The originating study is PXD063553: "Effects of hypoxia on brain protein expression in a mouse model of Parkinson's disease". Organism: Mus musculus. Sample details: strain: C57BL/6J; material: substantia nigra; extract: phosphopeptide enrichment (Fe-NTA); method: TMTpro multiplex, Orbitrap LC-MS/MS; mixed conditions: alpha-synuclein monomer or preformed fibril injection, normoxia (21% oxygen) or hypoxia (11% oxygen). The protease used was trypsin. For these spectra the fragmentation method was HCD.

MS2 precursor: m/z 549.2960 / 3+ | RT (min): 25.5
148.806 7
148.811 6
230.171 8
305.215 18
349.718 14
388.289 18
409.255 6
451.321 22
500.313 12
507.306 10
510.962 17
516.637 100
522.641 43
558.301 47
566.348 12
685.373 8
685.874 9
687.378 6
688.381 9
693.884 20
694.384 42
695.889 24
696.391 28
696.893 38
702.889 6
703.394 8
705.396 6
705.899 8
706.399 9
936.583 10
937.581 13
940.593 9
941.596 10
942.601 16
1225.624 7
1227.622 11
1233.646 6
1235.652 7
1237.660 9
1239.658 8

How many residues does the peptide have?
Number of residues: 8.

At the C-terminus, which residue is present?
It is lysine (K).

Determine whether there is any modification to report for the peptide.
Yes. Modification list: a TMTpro tag on the N-terminus, phosphorylation on S4 and a TMTpro tag on K8.

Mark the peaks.
- y1, 451.321
- y2, 566.348
- y3, 703.394
- b4-H3PO4 2+, 349.718
- parent-H3PO4 3+, 516.637
- whole tag, 305.215

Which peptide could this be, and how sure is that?
[TMTpro]-RAPS[Phospho]FHDK[TMTpro] (0.99)

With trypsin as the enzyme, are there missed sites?
The number of missed sites is 1: after R1.

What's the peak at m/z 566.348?
m/z 566.348 corresponds to y2, i.e. the last 2 residues (DK), charge 1+.

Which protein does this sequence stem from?
Cytochrome c oxidase subunit 7B, mitochondrial (Cox7b, P56393), residues 29 to 36.